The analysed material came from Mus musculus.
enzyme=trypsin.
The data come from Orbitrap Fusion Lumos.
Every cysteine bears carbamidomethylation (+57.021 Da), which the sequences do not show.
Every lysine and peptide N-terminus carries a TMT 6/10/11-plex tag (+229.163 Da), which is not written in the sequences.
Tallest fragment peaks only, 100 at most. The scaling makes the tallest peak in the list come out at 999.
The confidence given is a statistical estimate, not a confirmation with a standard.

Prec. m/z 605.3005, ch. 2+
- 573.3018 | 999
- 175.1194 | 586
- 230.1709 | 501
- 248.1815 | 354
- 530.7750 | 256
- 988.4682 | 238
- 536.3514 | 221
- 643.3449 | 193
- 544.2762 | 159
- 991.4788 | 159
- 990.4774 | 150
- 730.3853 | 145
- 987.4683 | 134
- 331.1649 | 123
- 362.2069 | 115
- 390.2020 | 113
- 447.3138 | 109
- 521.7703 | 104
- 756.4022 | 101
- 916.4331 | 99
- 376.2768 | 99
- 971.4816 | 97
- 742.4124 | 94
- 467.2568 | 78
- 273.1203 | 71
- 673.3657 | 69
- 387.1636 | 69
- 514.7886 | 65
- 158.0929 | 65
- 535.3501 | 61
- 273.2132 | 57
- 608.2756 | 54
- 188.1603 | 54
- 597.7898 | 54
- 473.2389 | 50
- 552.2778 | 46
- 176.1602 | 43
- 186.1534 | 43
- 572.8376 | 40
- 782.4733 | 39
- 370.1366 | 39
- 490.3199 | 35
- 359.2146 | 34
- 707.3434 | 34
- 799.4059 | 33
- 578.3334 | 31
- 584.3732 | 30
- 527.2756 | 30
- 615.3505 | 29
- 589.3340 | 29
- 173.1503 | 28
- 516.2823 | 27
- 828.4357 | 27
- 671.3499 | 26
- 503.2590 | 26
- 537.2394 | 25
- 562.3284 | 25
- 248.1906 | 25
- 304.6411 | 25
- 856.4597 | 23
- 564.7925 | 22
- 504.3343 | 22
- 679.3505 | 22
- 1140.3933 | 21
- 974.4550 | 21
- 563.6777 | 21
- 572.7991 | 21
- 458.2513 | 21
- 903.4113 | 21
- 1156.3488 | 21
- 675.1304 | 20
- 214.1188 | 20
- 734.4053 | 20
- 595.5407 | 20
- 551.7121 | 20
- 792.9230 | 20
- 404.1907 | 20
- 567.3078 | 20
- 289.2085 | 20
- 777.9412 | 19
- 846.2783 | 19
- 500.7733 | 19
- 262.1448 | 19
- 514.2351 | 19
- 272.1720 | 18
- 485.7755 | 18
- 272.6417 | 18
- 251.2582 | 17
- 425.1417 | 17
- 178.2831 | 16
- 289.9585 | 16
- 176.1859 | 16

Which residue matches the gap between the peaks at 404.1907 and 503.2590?
Observed 99.0683, residue mass 99.0684, matched to valine (V).

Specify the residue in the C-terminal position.
Arginine (R).

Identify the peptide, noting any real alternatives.
CM(ox)AVVNDR [0.99]

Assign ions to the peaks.
573.3018 (precursor-CH4SO++), 175.1194 (y1), 230.1709 (cleaved tag), 643.3449 (b4-CH4SO), 544.2762 (b3-CH4SO), 362.2069 (a1), 390.2020 (b1), 756.4022 (y7-CH4SO), 971.4816 (b7-CH4SO), 742.4124 (b5-CH4SO), 273.1203 (y2-NH3), 673.3657 (y6), 387.1636 (y3-NH3), 158.0929 (y1-NH3), 608.2756 (b3), 473.2389 (b2-CH4SO), 707.3434 (b4), 503.2590 (y4), 537.2394 (b2), 856.4597 (b6-CH4SO), 679.3505 (a4), 404.1907 (y3)

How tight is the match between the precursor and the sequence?
The error is +1.6 ppm, given a calculated m/z of 605.2995.

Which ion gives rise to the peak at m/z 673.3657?
You are looking at y6 at m/z 673.3657, which corresponds to the last 6 residues (AVVNDR), charge 1+.

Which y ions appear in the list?
y1, y3, y4 and y6.

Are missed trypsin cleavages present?
No, none.